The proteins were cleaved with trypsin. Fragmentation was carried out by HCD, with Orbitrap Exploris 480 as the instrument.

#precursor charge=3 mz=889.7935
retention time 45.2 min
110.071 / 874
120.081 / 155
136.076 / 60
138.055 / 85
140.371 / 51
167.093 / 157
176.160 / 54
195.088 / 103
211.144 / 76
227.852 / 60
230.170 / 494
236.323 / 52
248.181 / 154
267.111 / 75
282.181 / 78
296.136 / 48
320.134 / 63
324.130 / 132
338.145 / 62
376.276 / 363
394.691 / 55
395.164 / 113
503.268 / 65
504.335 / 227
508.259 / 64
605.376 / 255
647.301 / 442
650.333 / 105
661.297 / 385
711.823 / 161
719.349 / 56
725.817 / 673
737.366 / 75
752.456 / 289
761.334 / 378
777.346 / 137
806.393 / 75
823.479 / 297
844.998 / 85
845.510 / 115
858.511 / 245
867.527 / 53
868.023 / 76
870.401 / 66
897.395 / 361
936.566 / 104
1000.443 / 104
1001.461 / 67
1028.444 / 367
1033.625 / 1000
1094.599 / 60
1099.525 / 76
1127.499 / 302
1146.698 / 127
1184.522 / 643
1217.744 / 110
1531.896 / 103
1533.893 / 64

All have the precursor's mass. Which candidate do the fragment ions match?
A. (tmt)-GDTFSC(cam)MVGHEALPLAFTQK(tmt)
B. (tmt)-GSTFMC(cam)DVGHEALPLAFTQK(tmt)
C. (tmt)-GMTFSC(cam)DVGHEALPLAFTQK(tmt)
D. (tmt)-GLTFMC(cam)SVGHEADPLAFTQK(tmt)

Candidate A. Compare the matched b and y ions: 19 for A, 15 for B, 15 for C and 7 for D.

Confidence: 99%
Assigned peaks:
376.276  y1
504.335  y2
605.376  y3
752.456  y4
823.479  y5
936.566  y6
1033.625  y7
1146.698  y8
1217.744  y9
503.268  b3
650.333  b4
737.366  b5
897.395  b6
1028.444  b7
1127.499  b8
1184.522  b9
661.297  b10^2
725.817  b11^2
761.334  b12^2
719.349  b5-H2O
1000.443  a7
167.093  internal GH-CO
195.088  internal GH
211.144  internal LP
267.111  internal HE
282.181  internal ALP
320.134  internal HEA-H2O
324.130  internal GHE
338.145  internal HEA
110.071  H immonium
120.081  F immonium
230.170  tag ion